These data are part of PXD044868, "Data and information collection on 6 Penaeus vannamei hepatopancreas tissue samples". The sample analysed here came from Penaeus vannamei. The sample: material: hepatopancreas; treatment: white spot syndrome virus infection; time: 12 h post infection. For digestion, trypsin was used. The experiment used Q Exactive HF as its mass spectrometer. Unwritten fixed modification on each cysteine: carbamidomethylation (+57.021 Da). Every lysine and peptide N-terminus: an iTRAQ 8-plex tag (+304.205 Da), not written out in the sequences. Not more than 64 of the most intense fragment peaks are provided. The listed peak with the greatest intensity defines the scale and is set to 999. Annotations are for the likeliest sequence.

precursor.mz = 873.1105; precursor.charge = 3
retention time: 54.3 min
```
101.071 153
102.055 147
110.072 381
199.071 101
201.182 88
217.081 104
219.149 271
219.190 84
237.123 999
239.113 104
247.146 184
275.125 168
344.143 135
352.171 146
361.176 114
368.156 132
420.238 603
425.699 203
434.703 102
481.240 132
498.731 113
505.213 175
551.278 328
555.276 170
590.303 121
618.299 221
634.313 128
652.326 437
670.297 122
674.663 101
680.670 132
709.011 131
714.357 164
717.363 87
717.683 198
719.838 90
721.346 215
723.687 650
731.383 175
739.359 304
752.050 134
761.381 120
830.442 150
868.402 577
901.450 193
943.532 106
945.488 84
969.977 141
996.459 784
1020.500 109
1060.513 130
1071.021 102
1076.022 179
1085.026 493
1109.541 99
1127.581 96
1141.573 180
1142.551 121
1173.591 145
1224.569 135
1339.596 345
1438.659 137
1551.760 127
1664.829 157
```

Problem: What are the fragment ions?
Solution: 237.12 is y2; 996.46 is b6; 420.24 is b1; 868.40 is b5; 1085.03 is b16^2; 652.33 is b3; 110.07 is imm(H); 1339.60 is b9; 551.28 is b2; 739.36 is b4; 219.15 is int. VF-28; 721.35 is b4-18; 901.45 is b13^2; 247.15 is int. VF; 1141.57 is b17^2; 1076.02 is b16-18^2; 505.21 is int. HHTE; 275.13 is int. HH; 1664.83 is b12; 101.07 is imm(Q); 102.06 is imm(E); 969.98 is b14^2; 1438.66 is b10; 344.14 is int. LDD; 1224.57 is b8; 368.16 is int. HTE; 481.24 is int. HTEI; 634.31 is b3-18; 1551.76 is b11; 1020.50 is b15^2; 217.08 is int. SE; 239.11 is int. HT; 199.07 is int. SE-18; 1109.54 is b7

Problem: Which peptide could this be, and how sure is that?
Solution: DMTSEQLDDVLLHHTEIVFA
Chance of being right: 0.99

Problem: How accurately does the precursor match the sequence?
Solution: Using the theoretical m/z of 873.1089, one obtains an error of +1.9 ppm.

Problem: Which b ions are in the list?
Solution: b1, b2, b3, b4, b5, b6, b7, b8, b9, b10, b11, b12, b13, b14, b15, b16 and b17.